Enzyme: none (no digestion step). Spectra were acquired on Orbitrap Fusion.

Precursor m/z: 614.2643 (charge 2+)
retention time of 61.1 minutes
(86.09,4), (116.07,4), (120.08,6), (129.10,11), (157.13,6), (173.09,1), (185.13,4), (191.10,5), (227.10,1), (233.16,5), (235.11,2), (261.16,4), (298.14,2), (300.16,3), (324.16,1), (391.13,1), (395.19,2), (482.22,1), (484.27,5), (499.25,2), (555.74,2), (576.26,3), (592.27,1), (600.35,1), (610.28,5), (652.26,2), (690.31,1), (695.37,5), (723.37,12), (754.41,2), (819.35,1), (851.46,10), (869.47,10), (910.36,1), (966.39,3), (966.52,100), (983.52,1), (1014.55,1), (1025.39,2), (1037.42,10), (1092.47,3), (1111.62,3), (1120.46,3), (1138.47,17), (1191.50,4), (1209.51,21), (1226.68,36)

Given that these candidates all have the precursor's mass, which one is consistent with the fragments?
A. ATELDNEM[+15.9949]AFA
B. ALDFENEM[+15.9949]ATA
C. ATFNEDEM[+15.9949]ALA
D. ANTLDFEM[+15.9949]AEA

B, ALDFENEM[+15.9949]ATA. Looking at matched b and y ions, we get 2 for A, 10 for B, 3 for C and 1 for D.

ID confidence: confident
Annotation: y2 at 191.10, y6 at 652.26, b2 at 185.13, b3 at 300.16, b5 at 576.26, b6 at 690.31, b7 at 819.35, b8 at 966.39, b9 at 1037.42, b10 at 1138.47, y2-H2O at 173.09, y8-H2O at 910.36, y9-H2O at 1025.39, b10-H2O at 1120.46, a2 at 157.13, internal NEM[+15.9949] at 391.13, Imm-L/I at 86.09, Imm-F at 120.08